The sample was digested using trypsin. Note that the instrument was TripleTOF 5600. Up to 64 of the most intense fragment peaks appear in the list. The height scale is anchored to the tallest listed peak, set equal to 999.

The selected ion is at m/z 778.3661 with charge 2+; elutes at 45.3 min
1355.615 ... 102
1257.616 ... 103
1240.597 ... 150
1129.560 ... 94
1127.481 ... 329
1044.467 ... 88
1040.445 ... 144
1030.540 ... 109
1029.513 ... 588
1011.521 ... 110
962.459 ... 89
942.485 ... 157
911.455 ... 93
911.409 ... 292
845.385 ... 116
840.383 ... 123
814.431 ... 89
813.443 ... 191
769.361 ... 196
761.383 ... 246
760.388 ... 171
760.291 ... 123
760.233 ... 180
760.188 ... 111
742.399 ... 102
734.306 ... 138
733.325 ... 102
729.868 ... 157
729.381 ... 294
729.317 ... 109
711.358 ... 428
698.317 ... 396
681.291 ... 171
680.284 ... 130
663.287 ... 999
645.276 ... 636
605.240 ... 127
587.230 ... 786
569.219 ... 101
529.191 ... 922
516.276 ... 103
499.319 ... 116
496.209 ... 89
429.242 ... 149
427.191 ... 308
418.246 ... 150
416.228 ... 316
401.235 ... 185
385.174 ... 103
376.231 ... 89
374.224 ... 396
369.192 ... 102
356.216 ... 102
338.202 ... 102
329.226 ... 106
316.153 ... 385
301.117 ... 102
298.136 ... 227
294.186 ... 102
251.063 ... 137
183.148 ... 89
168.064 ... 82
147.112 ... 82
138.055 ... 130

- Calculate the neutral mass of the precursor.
  In daltons, 1554.718, from (m/z − 1.00728) × 2.

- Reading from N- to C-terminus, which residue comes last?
  K = lysine.

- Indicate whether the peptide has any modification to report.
  Yes. Modification(s): phosphorylation on S12.

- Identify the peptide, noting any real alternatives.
  LSDLSEAENGIS[Phospho]LK (0.99)

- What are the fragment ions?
  147.11 = y1, 298.14 = b3-H2O, 316.15 = b3, 401.24 = a4, 427.19 = y3, 429.24 = b4, 499.32 = y5-H3PO4, 516.28 = b5, 729.38 = prec-H3PO4²⁺, 742.40 = y7-H3PO4, 769.36 = prec-H2O²⁺, 813.44 = y8-H3PO4, 840.38 = y7, 845.39 = b8, 911.41 = y8, 942.49 = y9-H3PO4, 1029.51 = y10-H3PO4, 1040.45 = y9, 1127.48 = y10, 1129.56 = b11, 1240.60 = y11, 1257.62 = y12-H3PO4, 1355.62 = y12

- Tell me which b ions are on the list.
  b3, b4, b5, b8 and b11.

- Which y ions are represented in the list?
  y1, y3, y7, y8, y9, y10, y11 and y12.

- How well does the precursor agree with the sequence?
  The error is -0.1 ppm relative to the theoretical m/z of 778.3662.